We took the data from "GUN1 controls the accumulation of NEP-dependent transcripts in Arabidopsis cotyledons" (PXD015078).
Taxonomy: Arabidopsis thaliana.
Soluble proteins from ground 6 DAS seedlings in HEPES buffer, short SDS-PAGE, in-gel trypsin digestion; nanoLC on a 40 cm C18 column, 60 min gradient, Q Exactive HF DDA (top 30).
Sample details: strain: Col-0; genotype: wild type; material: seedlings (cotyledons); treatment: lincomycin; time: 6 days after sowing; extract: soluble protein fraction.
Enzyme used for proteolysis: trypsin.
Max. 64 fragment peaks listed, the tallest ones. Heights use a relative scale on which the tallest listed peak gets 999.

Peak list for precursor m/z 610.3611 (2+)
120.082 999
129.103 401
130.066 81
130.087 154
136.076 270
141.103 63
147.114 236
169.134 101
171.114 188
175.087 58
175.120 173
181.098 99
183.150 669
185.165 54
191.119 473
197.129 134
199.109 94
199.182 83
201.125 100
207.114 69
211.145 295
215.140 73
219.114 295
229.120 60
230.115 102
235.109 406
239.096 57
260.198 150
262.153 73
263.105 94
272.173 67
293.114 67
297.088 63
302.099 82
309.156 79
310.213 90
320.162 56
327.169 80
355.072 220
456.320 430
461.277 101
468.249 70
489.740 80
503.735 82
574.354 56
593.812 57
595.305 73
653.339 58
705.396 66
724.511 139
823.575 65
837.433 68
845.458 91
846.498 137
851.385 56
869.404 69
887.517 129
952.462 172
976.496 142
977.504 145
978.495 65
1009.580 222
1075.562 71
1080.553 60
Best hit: PIYGSFVPVLK
Certainty: 99%
Could also be: n/a
Modified residues: none
Calculated monoisotopic mass: 1218.7012 Da
Precursor error: +5.2 ppm
Bonds covered: 4 of 10
Fragment matches:
imm F	120.082
y1-H2O	129.103
y1-NH3	130.087
imm Y	136.076
y1	147.114
a2	183.150
b2	211.145
y2	260.198
internal PVL	310.213
y4	456.320
y9	1009.580